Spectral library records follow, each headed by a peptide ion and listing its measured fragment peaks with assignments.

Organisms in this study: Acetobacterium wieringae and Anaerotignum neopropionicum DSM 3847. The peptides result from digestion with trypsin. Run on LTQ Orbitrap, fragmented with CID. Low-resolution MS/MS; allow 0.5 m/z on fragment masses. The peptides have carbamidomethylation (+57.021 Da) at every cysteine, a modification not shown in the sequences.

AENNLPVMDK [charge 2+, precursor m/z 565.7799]
216.13 Th / 0.04
240.61 Th / 0.08
258.05 Th / 0.04
259.91 Th / 0.03
262.31 Th / 0.15 (y2)
271.30 Th / 0.05
299.01 Th / 0.03
324.55 Th / 0.03
327.26 Th / 0.03
338.27 Th / 0.08
375.49 Th / 0.05
378.33 Th / 0.05
380.09 Th / 0.05
393.26 Th / 0.20 (y3)
394.74 Th / 0.04
411.27 Th / 0.08 (b4-18)
416.46 Th / 0.05
425.87 Th / 0.04
428.30 Th / 0.06
429.40 Th / 0.04
443.50 Th / 0.06
448.84 Th / 0.15
453.31 Th / 0.04
459.78 Th / 0.08
460.40 Th / 0.06
465.90 Th / 0.23 (y8(2+))
467.27 Th / 0.10
472.41 Th / 0.04
478.21 Th / 0.09
482.56 Th / 0.05
489.31 Th / 0.11
497.30 Th / 0.09
501.65 Th / 0.06
510.38 Th / 0.06
512.49 Th / 0.11
513.37 Th / 0.12
518.71 Th / 0.11
519.52 Th / 0.06
520.51 Th / 0.04
521.32 Th / 0.05
523.54 Th / 0.06
524.87 Th / 0.50
525.51 Th / 0.05
526.46 Th / 0.14
528.37 Th / 0.03
529.28 Th / 0.03
531.59 Th / 0.05
536.08 Th / 0.15
537.29 Th / 0.11
541.39 Th / 0.09
542.16 Th / 0.57 (b5)
545.05 Th / 0.10
547.21 Th / 0.30
548.41 Th / 0.19
554.18 Th / 0.04
556.63 Th / 0.86 (prec-18(2+))
557.42 Th / 0.37
558.14 Th / 0.17
571.64 Th / 0.12
572.29 Th / 0.08 (y5-17)
586.49 Th / 0.03
588.12 Th / 0.04
589.34 Th / 1.00 (y5)
590.32 Th / 0.22 (y5+i)
591.56 Th / 0.03
592.64 Th / 0.07
596.43 Th / 0.06
653.51 Th / 0.04
674.37 Th / 0.05
677.49 Th / 0.04
678.44 Th / 0.11
693.20 Th / 0.03
696.88 Th / 0.16
702.47 Th / 0.07 (y6)
703.79 Th / 0.13
721.55 Th / 0.07
738.43 Th / 0.06 (b7)
741.46 Th / 0.04
775.04 Th / 0.08
775.64 Th / 0.06
782.67 Th / 0.08
789.65 Th / 0.06
791.08 Th / 0.11
798.56 Th / 0.04 (y7-18)
834.51 Th / 0.05
852.19 Th / 0.11
860.53 Th / 0.05
868.43 Th / 0.04
871.36 Th / 0.07
875.32 Th / 0.08
882.26 Th / 0.04
888.41 Th / 0.06
893.93 Th / 0.04
913.54 Th / 0.03 (y8-17)
918.87 Th / 0.04
930.54 Th / 0.30 (y8)
956.42 Th / 0.06
984.23 Th / 0.05
1031.08 Th / 0.03
1045.73 Th / 0.03
Chance of being right: 0.98

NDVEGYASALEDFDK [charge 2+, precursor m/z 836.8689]
258.36 Th / 0.04
301.09 Th / 0.07 (a3)
315.39 Th / 0.03
328.45 Th / 0.05
329.15 Th / 0.04 (b3)
340.06 Th / 0.02
343.89 Th / 0.02
365.36 Th / 0.04
371.52 Th / 0.03
406.28 Th / 0.02
419.50 Th / 0.03
424.32 Th / 0.03
428.38 Th / 0.08
442.32 Th / 0.07
458.13 Th / 0.03 (b4)
463.22 Th / 0.03
471.07 Th / 0.04
479.28 Th / 0.03
482.41 Th / 0.03
501.29 Th / 0.06
507.85 Th / 0.02
524.33 Th / 0.24 (y4)
526.15 Th / 0.11
527.18 Th / 0.04
539.14 Th / 0.04
540.36 Th / 0.03
544.15 Th / 0.04
545.62 Th / 0.02
554.09 Th / 0.06
555.36 Th / 0.08
557.38 Th / 0.03
571.06 Th / 0.04
576.33 Th / 0.03
582.11 Th / 0.10
585.76 Th / 0.04
592.95 Th / 0.06
596.44 Th / 0.04
615.26 Th / 0.06
618.36 Th / 0.03
625.04 Th / 0.03
634.20 Th / 0.07
635.34 Th / 0.08 (y5-18)
642.31 Th / 0.03
653.40 Th / 0.26 (y5)
660.07 Th / 0.15 (b6-18)
666.61 Th / 0.03
671.02 Th / 1.00
672.17 Th / 0.09
672.91 Th / 0.11 (y12(2+))
676.52 Th / 0.04
678.20 Th / 0.03 (b6)
718.15 Th / 0.07
722.56 Th / 0.08
732.32 Th / 0.12 (b7-17)
737.23 Th / 0.04
747.54 Th / 0.03
749.31 Th / 0.04
762.89 Th / 0.04
766.65 Th / 0.06
772.24 Th / 0.04
773.66 Th / 0.03
783.89 Th / 0.04
801.05 Th / 0.03
801.74 Th / 0.04
808.27 Th / 0.09 (a8)
809.94 Th / 0.05
818.39 Th / 0.24 (b8-18)
819.40 Th / 0.15 (b8-18+i)
825.15 Th / 0.10
827.11 Th / 0.05
853.93 Th / 0.03
872.37 Th / 0.03
889.38 Th / 0.03 (b9-18)
917.92 Th / 0.04
923.92 Th / 0.09
924.56 Th / 0.09 (y8)
953.06 Th / 0.05
980.51 Th / 0.08
981.22 Th / 0.10
983.82 Th / 0.03
985.45 Th / 0.04
995.41 Th / 0.47 (y9)
1020.66 Th / 0.03
1094.02 Th / 0.03
1098.62 Th / 0.04
1149.27 Th / 0.10 (b11)
1158.24 Th / 0.03
1178.64 Th / 0.04
1182.71 Th / 0.04
1199.36 Th / 0.02
1215.46 Th / 0.42 (y11)
1230.89 Th / 0.04
1294.09 Th / 0.04
1325.95 Th / 0.03
1344.34 Th / 0.23 (y12)
1345.00 Th / 0.06
1393.46 Th / 0.07 (b13-18)
1498.78 Th / 0.05
1524.26 Th / 0.03
1526.51 Th / 0.08 (b14)
Chance of being right: 0.99

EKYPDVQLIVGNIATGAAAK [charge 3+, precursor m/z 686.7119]
246.15 Th / 0.07
289.26 Th / 0.08 (y3)
329.40 Th / 0.05
341.26 Th / 0.07
360.58 Th / 0.08
416.67 Th / 0.07
417.42 Th / 0.09 (y5)
473.22 Th / 0.08
487.20 Th / 0.11 (y11(2+) or b8(2+))
493.47 Th / 0.06
517.88 Th / 0.11
518.52 Th / 0.09 (y6 or b4)
519.45 Th / 0.08
534.94 Th / 0.16
536.39 Th / 0.05
539.28 Th / 0.06
543.90 Th / 0.38
555.92 Th / 0.05
558.09 Th / 0.05
573.21 Th / 0.13
578.37 Th / 0.06
579.46 Th / 0.15
584.41 Th / 0.11 (b10-18(2+))
589.46 Th / 1.00 (y7)
593.35 Th / 0.37 (b10(2+))
594.21 Th / 0.06
612.88 Th / 0.07
621.71 Th / 0.11
622.35 Th / 0.07
630.24 Th / 0.07
637.28 Th / 0.06
641.46 Th / 0.13
644.32 Th / 0.10
650.48 Th / 0.10
661.93 Th / 0.05
664.42 Th / 0.09
665.25 Th / 0.09
666.42 Th / 0.10
668.65 Th / 0.15
669.61 Th / 0.09
670.27 Th / 0.10
674.77 Th / 0.34
675.92 Th / 0.13
677.71 Th / 0.20
712.83 Th / 0.07
714.10 Th / 0.07
721.62 Th / 0.11
722.93 Th / 0.10
726.41 Th / 0.13
727.07 Th / 0.26
729.27 Th / 0.12
735.52 Th / 0.45 (b13(2+))
746.64 Th / 0.05
757.00 Th / 0.08
761.78 Th / 0.06
769.21 Th / 0.05
770.80 Th / 0.09
771.62 Th / 0.14
795.13 Th / 0.06
797.44 Th / 0.09
804.09 Th / 0.09
805.25 Th / 0.05
812.41 Th / 0.06
816.42 Th / 0.17 (y9)
819.61 Th / 0.12 (y17(2+))
821.38 Th / 0.09 (b15(2+))
821.99 Th / 0.05
829.62 Th / 0.18
842.74 Th / 0.11
849.87 Th / 0.14
850.58 Th / 0.05
856.51 Th / 0.09
858.32 Th / 0.08
873.56 Th / 0.54 (y10)
874.53 Th / 0.12 (y10+i)
885.31 Th / 0.27
886.17 Th / 0.12
898.76 Th / 0.07
899.67 Th / 0.05
906.69 Th / 0.08
907.67 Th / 0.10
912.69 Th / 0.07
917.28 Th / 0.12
921.15 Th / 0.11 (b18(2+))
928.05 Th / 0.05
929.24 Th / 0.06
938.47 Th / 0.09
944.30 Th / 0.05
947.54 Th / 0.06
955.56 Th / 0.09 (b8-18 or y11-17)
956.59 Th / 0.35 (b19(2+))
959.29 Th / 0.09
972.41 Th / 0.30 (y11)
973.57 Th / 0.33 (b8)
1031.49 Th / 0.19
1057.24 Th / 0.08
1068.30 Th / 0.07
1086.68 Th / 0.07 (b9)
1146.55 Th / 0.10
1341.62 Th / 0.06
Chance of being right: 0.99

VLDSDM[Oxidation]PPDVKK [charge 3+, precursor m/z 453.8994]
185.06 Th / 0.04 (a2)
213.11 Th / 0.05 (b2)
342.39 Th / 0.01
415.87 Th / 0.03 (y7(2+))
444.67 Th / 0.02
473.26 Th / 0.02
516.85 Th / 0.07 (y9(2+))
542.30 Th / 0.03
565.34 Th / 0.04 (y10-18(2+))
566.04 Th / 0.02
574.34 Th / 1.00 (y10(2+))
574.97 Th / 0.10
582.05 Th / 0.02
621.93 Th / 0.01
630.95 Th / 0.16 (y11(2+))
683.50 Th / 0.01 (y6)
Chance of being right: 0.99

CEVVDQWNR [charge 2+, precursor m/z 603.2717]
181.10 Th / 0.01
198.97 Th / 0.07
262.09 Th / 0.08 (a2)
272.14 Th / 0.06
289.36 Th / 0.12 (y2)
290.08 Th / 0.25 (b2)
343.13 Th / 0.04
361.22 Th / 0.05 (a3)
371.25 Th / 0.03 (b3-18)
372.29 Th / 0.03
389.21 Th / 0.69 (b3)
405.21 Th / 0.01
428.01 Th / 0.01
429.53 Th / 0.01
442.42 Th / 0.01
443.21 Th / 0.01
458.57 Th / 0.02
459.65 Th / 0.03
460.29 Th / 0.03
470.41 Th / 0.02
471.03 Th / 0.03
472.56 Th / 0.03
475.25 Th / 0.23 (y3)
480.77 Th / 0.01
488.13 Th / 0.15 (b4)
489.67 Th / 0.06
500.65 Th / 0.01
503.46 Th / 0.02
504.39 Th / 0.02
510.94 Th / 0.01
520.90 Th / 0.02
531.26 Th / 0.02
539.91 Th / 0.03
545.26 Th / 0.05
547.48 Th / 0.02
551.41 Th / 0.02
552.41 Th / 0.03
558.95 Th / 0.02
559.59 Th / 0.02
561.84 Th / 0.02
565.14 Th / 0.02
568.36 Th / 0.02
569.31 Th / 0.02
570.37 Th / 0.02
571.38 Th / 0.03
574.66 Th / 0.02
576.47 Th / 0.02
577.98 Th / 0.02
581.03 Th / 0.03
582.18 Th / 0.05
582.78 Th / 0.01
583.39 Th / 0.03
584.73 Th / 0.09
585.50 Th / 0.40
586.46 Th / 0.14
590.66 Th / 0.05
591.32 Th / 0.02
593.98 Th / 0.35
594.58 Th / 0.87 (prec-18(2+))
674.42 Th / 0.01
684.60 Th / 0.02
685.74 Th / 0.01
686.53 Th / 0.01
696.12 Th / 0.01
700.56 Th / 0.02
701.59 Th / 0.06
702.49 Th / 0.03
713.27 Th / 0.03 (b6-18)
718.36 Th / 0.98 (y5)
719.35 Th / 0.03 (y5+i)
730.66 Th / 0.01
731.42 Th / 0.06 (b6)
760.72 Th / 0.02
762.39 Th / 0.01
765.42 Th / 0.04
775.10 Th / 0.05
778.72 Th / 0.01
783.24 Th / 0.02
790.10 Th / 0.03
791.21 Th / 0.03
799.69 Th / 0.02
800.34 Th / 0.03 (y6-17)
803.14 Th / 0.02
815.75 Th / 0.01
817.39 Th / 1.00 (y6)
818.29 Th / 0.07 (y6+i)
828.36 Th / 0.01
829.67 Th / 0.05
838.01 Th / 0.02
843.05 Th / 0.02
846.71 Th / 0.03
847.45 Th / 0.02
899.40 Th / 0.06
900.32 Th / 0.03
915.99 Th / 0.11
916.59 Th / 0.65 (y7)
917.50 Th / 0.04
947.50 Th / 0.02
1031.23 Th / 0.06
1084.54 Th / 0.02
Chance of being right: 0.99